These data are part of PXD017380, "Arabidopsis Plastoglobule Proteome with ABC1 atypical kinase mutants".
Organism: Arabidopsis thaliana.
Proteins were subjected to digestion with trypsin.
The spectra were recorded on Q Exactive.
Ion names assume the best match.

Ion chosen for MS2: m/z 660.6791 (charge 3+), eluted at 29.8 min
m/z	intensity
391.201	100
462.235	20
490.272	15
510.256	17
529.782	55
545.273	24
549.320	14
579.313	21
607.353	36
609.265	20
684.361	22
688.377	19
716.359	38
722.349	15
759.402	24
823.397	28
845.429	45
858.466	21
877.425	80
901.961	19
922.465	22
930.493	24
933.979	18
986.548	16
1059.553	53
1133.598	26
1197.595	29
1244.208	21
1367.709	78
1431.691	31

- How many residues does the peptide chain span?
  Residue count: 17.

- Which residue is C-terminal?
  That is arginine (R).

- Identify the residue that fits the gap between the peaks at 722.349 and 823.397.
  The difference is 101.048, which corresponds to threonine (T), residue mass 101.048.

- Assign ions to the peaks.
  - y4, 462.235
- y5 +M(ox), 609.265
- y6 +L, 722.349
- y7 +T, 823.397
- y8 +V, 922.465
- y10 +FQ, 1197.595
- y12 +PH, 1431.691
- y12^2+, 716.359
- y15^2+ +ANH, 877.425
- b5, 549.320
- b8 +PHF, 930.493
- b9^2+ +Q, 529.782
- b10^2+ +V, 579.313
- y7-CH4SO, 759.402
- y8-CH4SO, 858.466
- y10-CH4SO, 1133.598
- y12-CH4SO, 1367.709
- y12-CH4SO^2+, 684.361
- y15-CH4SO^2+, 845.429

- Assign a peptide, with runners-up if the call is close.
  LLANHPHFQVTLM(ox)TADR - almost certain, 99%